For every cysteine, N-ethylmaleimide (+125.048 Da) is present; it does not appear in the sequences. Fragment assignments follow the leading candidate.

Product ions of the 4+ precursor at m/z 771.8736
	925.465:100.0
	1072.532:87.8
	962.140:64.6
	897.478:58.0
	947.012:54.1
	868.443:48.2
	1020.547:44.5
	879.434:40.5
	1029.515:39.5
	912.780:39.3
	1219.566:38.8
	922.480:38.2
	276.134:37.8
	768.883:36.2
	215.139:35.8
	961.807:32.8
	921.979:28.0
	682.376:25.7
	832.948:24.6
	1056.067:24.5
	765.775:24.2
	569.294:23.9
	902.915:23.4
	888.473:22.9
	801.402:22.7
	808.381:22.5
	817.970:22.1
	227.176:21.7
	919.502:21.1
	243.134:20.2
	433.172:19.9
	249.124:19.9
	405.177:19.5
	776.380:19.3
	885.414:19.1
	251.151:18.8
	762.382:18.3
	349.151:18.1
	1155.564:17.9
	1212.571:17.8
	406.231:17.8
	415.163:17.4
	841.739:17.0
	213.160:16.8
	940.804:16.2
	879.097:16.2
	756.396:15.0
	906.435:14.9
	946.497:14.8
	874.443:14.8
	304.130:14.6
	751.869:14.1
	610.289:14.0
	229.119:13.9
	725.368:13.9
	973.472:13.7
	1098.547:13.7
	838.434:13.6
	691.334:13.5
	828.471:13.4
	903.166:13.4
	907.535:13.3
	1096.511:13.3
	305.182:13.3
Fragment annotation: 925.465 = y9+; 1072.532 = y10+; 962.140 = y24+++ iso1; 868.443 = y8+; 879.434 = y22+++ iso1; 1029.515 = y18++; 912.780 = y23+++; 1219.566 = y11+; 961.807 = y24+++; 682.376 = y6+; 569.294 = y5+; 808.381 = y20+++; 433.172 = b4-NH3+; 349.151 = b3+; 1155.564 = y11-CH4SO+; 406.231 = y4+; 879.097 = y22+++; 610.289 = y11++; 691.334 = b11++; 305.182 = y3+
Candidate sequences:
* SNFTLVCHPEKEELIM[Oxidation]FGGELYTGTK, very strong, 99%
PTMs: oxidation on M16
Formula: C138H210N32O44S2
Calculated monoisotopic mass: 3083.4620 Da
Share of listed intensity explained: 42%
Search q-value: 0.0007
Source protein: LD47970p (anon-WO0172774.58, Q9VTZ7)
Taxon: Drosophila melanogaster
Measured neutral mass: 3083.465 Da

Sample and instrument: The sample originates from Drosophila melanogaster. Conditions of this sample: strain: S2R+; material: cells; silac mix: Hakai knockdown (heavy) vs lacZ control knockdown (light), forward. Cleavage enzyme: trypsin. Which instrument and fragmentation? Q Exactive Plus and HCD.